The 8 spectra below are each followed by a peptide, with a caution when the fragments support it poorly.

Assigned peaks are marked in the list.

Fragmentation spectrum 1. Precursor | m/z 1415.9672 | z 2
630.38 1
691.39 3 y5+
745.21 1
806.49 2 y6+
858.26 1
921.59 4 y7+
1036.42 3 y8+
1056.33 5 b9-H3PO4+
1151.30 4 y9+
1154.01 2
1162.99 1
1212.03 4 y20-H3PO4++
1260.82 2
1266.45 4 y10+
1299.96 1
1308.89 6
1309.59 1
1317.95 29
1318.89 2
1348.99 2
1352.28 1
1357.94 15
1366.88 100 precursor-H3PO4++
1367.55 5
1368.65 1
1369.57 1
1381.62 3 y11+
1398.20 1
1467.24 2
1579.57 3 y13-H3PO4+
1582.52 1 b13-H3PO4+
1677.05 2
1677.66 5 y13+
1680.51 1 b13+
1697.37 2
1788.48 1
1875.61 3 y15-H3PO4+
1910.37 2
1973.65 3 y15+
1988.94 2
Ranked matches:
1. YFGFDDLS(+79.97)ES(+79.97)EDDDDDDC(+57.02)QVER: 0.99
Calculated mass: 2829.9150 Da | Share of listed intensity explained: 64% | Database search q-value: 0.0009

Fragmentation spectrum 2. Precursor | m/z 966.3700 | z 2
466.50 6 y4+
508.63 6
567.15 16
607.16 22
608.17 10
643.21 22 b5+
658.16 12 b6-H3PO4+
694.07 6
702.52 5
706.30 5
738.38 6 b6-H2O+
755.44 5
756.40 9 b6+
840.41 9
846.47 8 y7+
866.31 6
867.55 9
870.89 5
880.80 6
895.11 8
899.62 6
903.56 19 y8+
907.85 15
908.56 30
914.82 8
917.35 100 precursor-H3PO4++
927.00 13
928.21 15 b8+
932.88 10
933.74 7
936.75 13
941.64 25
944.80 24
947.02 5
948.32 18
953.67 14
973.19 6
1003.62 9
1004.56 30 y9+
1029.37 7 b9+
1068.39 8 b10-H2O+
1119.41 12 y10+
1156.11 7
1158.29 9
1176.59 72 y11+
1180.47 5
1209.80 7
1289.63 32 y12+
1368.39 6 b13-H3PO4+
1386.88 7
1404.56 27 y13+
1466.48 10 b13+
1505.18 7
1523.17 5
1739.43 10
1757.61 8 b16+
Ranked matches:
1. SC(+57.02)S(+79.97)LDLGDTGGC(+57.02)YGYAR: 0.65
2. S(+79.97)C(+57.02)SLDLGDTGGC(+57.02)YGYAR: 0.30

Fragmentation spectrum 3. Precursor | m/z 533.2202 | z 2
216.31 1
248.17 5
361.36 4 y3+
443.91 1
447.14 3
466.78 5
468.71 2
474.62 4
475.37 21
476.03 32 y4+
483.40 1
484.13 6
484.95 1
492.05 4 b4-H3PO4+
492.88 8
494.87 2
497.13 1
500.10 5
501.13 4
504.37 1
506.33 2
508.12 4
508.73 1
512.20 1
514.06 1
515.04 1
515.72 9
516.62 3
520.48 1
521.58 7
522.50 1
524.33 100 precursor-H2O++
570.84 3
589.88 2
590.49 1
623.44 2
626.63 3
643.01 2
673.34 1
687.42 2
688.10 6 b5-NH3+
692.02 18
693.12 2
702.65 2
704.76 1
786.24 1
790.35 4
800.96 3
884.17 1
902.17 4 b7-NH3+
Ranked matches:
1. QM(+15.99)S(+79.97)FDLTK: 0.99
Calculated mass: 1064.4250 Da | Share of listed intensity explained: 50% | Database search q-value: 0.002

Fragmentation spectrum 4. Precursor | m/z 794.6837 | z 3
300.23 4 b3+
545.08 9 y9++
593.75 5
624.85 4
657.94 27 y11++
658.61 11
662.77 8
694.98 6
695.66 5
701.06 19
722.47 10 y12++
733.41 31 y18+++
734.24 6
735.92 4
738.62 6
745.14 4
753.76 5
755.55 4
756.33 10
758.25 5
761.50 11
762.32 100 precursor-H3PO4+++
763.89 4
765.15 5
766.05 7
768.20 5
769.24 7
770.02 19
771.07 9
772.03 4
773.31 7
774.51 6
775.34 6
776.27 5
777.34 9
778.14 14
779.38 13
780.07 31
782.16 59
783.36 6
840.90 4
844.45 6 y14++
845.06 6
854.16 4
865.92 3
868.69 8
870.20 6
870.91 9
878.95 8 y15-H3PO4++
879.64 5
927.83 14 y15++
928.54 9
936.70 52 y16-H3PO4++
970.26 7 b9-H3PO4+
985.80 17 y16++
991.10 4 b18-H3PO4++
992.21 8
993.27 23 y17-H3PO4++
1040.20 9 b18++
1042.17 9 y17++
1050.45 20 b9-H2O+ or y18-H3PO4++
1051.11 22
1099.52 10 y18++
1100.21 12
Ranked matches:
1. ALDIDS(+79.97)DEEPEAKEQKAEER: 0.90
Calculated mass: 2381.0272 Da | Share of listed intensity explained: 46% | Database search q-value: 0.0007

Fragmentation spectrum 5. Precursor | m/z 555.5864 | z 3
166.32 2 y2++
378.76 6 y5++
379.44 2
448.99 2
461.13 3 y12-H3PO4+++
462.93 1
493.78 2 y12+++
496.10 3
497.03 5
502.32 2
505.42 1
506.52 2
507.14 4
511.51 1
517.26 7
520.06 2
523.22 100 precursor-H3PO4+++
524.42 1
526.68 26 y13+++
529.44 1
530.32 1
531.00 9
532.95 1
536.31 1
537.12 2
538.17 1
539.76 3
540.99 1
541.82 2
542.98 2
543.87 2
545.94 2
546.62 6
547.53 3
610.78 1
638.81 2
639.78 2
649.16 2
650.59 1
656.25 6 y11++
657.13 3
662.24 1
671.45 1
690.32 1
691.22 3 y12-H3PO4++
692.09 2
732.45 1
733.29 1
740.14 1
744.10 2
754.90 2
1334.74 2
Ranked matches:
1. SVS(+79.97)GKTPGDFYDRR: 0.60
2. S(+79.97)VSGKTPGDFYDRR: 0.10

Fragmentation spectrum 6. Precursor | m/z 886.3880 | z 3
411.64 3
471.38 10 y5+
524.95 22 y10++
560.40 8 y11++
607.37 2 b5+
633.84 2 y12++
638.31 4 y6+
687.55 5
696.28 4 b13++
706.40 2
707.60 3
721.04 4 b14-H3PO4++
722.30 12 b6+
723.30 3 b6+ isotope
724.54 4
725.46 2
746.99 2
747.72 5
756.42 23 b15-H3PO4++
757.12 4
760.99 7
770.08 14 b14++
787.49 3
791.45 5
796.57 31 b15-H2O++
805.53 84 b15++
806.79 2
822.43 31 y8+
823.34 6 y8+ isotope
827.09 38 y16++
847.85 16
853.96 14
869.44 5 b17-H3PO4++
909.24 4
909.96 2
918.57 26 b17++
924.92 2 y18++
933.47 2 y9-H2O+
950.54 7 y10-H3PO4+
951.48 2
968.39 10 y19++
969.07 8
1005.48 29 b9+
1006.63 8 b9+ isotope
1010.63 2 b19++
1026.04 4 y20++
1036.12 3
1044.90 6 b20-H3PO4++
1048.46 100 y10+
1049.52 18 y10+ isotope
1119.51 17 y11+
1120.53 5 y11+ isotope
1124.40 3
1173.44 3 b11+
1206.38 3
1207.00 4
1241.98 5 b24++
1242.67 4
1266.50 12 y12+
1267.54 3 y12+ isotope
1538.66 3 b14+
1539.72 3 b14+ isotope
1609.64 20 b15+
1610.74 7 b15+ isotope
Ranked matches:
1. SRS(+79.97)PVDSPVPASMFAPEPSS(+79.97)PGAAR: 0.90
2. S(+79.97)RSPVDSPVPASMFAPEPSS(+79.97)PGAAR: 0.05
Calculated mass: 2656.1394 Da | Share of listed intensity explained: 84%

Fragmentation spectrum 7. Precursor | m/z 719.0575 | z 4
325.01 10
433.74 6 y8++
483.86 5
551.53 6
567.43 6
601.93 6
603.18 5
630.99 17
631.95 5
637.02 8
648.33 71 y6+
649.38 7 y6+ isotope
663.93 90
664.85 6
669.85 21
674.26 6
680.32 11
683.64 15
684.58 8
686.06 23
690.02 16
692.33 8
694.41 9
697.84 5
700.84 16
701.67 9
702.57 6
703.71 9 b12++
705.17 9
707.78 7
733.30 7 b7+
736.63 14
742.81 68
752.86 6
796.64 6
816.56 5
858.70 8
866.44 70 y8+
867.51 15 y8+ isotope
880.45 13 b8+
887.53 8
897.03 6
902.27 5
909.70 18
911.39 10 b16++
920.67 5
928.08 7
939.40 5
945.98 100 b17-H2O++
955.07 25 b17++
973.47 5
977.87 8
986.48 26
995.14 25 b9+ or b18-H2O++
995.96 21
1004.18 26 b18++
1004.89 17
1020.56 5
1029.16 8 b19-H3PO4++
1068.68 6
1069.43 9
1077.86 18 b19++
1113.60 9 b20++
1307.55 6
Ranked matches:
1. SEDDSAKFDS(+79.97)NEEDTASVFAPSFGLK: 0.70
2. SEDDSAKFDSNEEDT(+79.97)ASVFAPSFGLK: 0.10

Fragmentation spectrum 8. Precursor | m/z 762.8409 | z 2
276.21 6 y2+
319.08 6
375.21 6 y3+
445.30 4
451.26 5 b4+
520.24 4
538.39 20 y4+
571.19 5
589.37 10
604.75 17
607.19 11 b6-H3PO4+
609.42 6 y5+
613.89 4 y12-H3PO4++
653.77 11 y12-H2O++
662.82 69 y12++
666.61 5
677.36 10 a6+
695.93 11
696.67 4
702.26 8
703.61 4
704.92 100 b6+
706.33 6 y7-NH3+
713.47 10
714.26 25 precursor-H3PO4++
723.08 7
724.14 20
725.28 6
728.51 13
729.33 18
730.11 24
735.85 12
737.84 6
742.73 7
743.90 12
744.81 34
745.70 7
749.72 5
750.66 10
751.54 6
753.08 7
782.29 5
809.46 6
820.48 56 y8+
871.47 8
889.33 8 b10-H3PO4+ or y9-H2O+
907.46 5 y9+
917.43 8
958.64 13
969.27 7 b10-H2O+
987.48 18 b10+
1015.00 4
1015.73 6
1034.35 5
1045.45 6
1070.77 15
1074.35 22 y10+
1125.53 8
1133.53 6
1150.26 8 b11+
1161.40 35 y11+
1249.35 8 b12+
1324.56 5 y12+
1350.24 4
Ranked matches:
1. SLYSS(+79.97)SPGGAYVTR: 0.50
2. SLYSSS(+79.97)PGGAYVTR: 0.45

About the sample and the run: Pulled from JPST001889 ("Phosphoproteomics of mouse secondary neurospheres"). The analysed material came from Mus musculus. The protein sample was treated with trypsin for digestion. MS instrument: LTQ Orbitrap. Fragment m/z values are accurate only to about 0.5.